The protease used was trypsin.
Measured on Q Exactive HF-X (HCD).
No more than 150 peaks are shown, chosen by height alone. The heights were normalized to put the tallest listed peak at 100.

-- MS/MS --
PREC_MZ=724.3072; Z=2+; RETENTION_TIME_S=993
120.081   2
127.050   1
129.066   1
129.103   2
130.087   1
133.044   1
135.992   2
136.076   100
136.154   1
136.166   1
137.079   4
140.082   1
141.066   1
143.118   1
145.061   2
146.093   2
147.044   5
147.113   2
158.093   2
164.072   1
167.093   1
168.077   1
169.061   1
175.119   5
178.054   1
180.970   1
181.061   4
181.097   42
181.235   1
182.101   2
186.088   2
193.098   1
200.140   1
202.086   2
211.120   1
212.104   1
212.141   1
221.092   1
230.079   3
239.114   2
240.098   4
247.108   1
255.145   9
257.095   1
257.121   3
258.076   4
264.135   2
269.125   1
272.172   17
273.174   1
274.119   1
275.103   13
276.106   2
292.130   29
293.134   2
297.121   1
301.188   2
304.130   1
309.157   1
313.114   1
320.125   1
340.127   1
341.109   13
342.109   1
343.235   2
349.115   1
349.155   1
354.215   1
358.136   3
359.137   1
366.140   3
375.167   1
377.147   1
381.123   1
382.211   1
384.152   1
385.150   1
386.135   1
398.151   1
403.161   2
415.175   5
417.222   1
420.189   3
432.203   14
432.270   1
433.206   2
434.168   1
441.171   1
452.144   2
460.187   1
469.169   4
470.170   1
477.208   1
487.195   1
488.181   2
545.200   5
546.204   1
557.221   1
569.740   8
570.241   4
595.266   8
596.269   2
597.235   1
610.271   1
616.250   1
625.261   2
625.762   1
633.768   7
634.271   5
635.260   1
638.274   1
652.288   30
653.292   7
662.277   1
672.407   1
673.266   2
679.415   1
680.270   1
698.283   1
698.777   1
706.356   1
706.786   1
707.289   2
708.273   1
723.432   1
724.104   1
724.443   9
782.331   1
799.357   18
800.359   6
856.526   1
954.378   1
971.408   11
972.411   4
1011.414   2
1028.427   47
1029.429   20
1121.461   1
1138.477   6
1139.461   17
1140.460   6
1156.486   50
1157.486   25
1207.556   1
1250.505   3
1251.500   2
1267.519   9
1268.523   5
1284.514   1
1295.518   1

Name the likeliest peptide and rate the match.
YQQGD[Carbamidomethyl]FGYC[Carbamidomethyl]PR 0.90

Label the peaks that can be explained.
ion	m/z
immonium Y	136.076
y9	1156.486
y8	1028.427
y5	652.288
b2	292.130
y9 13C	1157.486
y8 13C	1029.429
y6	799.357
y9-17	1139.461
y2	272.172
y3	432.203
b2-17	275.103
y7	971.408
y10-17	1267.519
y2-17	255.145
y9-18^2	569.740
y4	595.266
y10-18^2	633.768
y5 13C	653.292
y9-17 13C	1140.460
y9-18	1138.477
y6 13C	800.359
y10-17 13C	1268.523
y3-17	415.175
y1	175.119
y10-18^2 13C	634.271
y7 13C	972.411
y9-18^2 13C	570.241
immonium Y 13C	137.079
int(GD[Carbamidomethyl])	230.079
int(QGD[Carbamidomethyl])	358.136
b3	420.189
b2 13C	293.134
a2	264.135
immonium F	120.081
y3 13C	433.206
int(QG)	186.088
y1-17	158.093
y4 13C	596.269
b2-17 13C	276.106
b3-17	403.161
b4-17	460.187
int(GD[Carbamidomethyl]F)	377.147
y7-17	954.378
immonium C(cam)	133.044
y5-17	635.260
y2 13C	273.174
b4	477.208
b2-18	274.119
int(GY-28)	193.098
y6-17	782.331
int(D[Carbamidomethyl]F)	320.125
int(GYC[Carbamidomethyl])	381.123
int(GY)	221.092
int(QGD[Carbamidomethyl]) 13C	359.137
int(GD[Carbamidomethyl]FG)	434.168

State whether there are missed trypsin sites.
It has none.

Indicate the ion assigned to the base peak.
m/z 136.076: immonium Y, the immonium ion of tyrosine.

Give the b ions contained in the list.
b2, b3 and b4.